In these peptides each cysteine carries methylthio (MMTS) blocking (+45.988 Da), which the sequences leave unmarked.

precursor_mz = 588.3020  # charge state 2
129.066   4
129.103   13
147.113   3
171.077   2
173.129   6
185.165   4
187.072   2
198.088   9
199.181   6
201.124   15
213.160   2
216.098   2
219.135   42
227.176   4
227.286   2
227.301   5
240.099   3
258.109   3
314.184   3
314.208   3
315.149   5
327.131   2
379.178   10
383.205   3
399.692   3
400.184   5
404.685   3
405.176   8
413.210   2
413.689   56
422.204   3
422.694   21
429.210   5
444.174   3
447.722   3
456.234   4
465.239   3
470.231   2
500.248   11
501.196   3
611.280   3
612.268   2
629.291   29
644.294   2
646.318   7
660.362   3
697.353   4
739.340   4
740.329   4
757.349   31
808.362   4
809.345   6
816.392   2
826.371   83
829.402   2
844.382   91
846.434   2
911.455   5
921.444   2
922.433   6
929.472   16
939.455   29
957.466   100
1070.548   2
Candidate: KGQDAEQSLLS
Confidence: 90%
Theoretical neutral mass: 1174.5830 Da
Measured neutral mass: 1174.589 Da
Residues the ladder does not order: K1-Q3
Peaks accounted for: int(DA) = 187.072, int(QS-H2O) = 198.088, int(LL-CO) = 199.181, y2-H2O = 201.124, int(QS) = 216.098, y2 = 219.135, int(LL) = 227.176, int(EQ-H2O) = 240.099, int(EQ) = 258.109, b3 = 314.184, y3-H2O = 314.208, b6++ = 315.149, b7++ = 379.178, b8-H2O++ = 413.689, b8++ = 422.694, b4 = 429.210, int(QDAE) = 444.174, b9-H2O++ = 470.231, b5 = 500.248, b6-H2O = 611.280, b6-NH3 = 612.268, b6 = 629.291, b7-H2O = 739.340, b7-NH3 = 740.329, b7 = 757.349, a8 = 816.392, b8-H2O = 826.371, b8 = 844.382, a9 = 929.472, b9-H2O = 939.455, b9 = 957.466, b10 = 1070.548

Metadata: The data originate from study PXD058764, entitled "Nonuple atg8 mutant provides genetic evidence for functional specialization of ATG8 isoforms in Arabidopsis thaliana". Taxonomy: Arabidopsis thaliana. The sample: strain: Col-0; material: seedlings, 7-day-old; extract: streptavidin pull-down of biotinylated proteins, on-bead trypsin digest. The protein sample was treated with trypsin for digestion. Fragmentation by HCD; spectra measured on Orbitrap Exploris 480.